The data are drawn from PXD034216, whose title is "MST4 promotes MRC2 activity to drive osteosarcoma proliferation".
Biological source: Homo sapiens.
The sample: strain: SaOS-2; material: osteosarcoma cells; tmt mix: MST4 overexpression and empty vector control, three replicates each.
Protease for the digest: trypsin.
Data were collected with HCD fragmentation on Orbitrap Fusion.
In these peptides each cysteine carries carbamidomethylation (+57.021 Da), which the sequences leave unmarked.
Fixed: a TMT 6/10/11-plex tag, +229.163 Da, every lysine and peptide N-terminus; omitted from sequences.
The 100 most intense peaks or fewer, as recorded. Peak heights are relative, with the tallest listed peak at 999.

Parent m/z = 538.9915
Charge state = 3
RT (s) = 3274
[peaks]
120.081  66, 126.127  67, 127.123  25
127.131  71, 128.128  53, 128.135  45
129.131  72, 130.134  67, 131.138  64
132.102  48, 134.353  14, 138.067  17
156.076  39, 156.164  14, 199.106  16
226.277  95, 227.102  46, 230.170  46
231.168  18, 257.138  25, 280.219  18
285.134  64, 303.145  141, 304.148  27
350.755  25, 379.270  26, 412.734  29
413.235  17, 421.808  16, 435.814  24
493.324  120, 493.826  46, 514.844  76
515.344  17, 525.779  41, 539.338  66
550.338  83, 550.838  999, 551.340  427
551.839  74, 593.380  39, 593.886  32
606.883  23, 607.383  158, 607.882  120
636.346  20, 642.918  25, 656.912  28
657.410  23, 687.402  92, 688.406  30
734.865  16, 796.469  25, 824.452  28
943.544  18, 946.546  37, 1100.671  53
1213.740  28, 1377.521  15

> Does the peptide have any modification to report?
Modifications to report: none.

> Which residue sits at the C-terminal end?
Phenylalanine, i.e. F.

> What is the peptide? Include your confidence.
KLGIDDLVHF
Match probability: 99%
Could also be: none in contention

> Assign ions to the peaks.
303.15 is y2; 350.76 is b2++; 379.27 is b3++; 435.81 is b4++; 493.32 is b5++; 1100.67 is b6; 550.84 is b6++; 1213.74 is b7; 607.38 is b7++; 656.91 is b8++; 285.13 is y2-H2O; 120.08 is imm. F; 230.17 is intact tag; 126.13 is reporter; 127.12 is reporter; 127.13 is reporter; 128.13 is reporter; 128.14 is reporter; 129.13 is reporter; 130.13 is reporter; 131.14 is reporter; 304.15 is y2 13C; 493.83 is b5++ 13C; 551.34 is b6++ 13C; 551.84 is b6++ 13C2; 607.88 is b7++ 13C; 657.41 is b8++ 13C

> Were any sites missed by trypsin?
Yes, 1: after K1.

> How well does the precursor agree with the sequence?
Compared with the calculated m/z (538.9922), the error amounts to -1.2 ppm.